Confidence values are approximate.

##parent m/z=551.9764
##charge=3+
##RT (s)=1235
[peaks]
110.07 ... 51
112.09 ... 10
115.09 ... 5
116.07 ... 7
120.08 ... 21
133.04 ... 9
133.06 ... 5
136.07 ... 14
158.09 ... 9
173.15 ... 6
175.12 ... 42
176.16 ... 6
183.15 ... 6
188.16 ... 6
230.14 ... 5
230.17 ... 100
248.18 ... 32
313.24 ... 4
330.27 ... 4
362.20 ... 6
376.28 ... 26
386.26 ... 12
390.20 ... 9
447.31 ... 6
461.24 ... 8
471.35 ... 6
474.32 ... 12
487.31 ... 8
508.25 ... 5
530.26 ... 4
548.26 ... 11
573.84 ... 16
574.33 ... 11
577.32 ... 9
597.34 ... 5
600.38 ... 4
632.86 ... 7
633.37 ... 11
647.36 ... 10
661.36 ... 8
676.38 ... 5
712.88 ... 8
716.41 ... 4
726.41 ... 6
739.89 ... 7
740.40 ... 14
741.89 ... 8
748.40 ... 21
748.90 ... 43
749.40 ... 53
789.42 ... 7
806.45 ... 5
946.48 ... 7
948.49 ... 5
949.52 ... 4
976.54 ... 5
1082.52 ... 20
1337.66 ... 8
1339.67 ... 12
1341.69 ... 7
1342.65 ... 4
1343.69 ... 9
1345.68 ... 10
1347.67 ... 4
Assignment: (+229.16)-C(+57.02)ASLQK(+229.16)FGER
Match probability: 0.50
Lower-ranked matches: (+229.16)-C(+57.02)ASIQK(+229.16)FGER (0.50)
The I/L forms fit the peaks equally well.
Precursor neutral mass: 1652.907 Da
Fragment ions for the leading candidate: y1 (175.12), y4 (508.25), y8++ (597.34), y9++ (632.86), b1 (390.20), b2 (461.24), b3 (548.26), b4 (661.36), b5 (789.42), b6++ (573.84), b7++ (647.36), b9++ (740.40), y1-NH3 (158.09), y6-NH3 (976.54), b3-H2O (530.26), a1 (362.20), imm R-NH3 (112.09), imm F (120.08), imm C(cam) (133.04), cleaved tag (230.17)

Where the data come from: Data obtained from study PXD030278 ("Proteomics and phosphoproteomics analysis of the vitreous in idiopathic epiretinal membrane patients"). The sample material stems from Homo sapiens. Vitreous lysed with protease and phosphatase inhibitors, acetone-precipitated, trypsin-digested, TMT-labelled, high-pH RP fractionated into 9 fractions, IMAC phosphopeptide enrichment; nanoLC-MS/MS on Orbitrap Exploris 480 with FAIMS, DDA HCD. Conditions of this sample: material: vitreous humor. The proteins were cleaved with trypsin. Measured on Orbitrap Exploris 480 (HCD).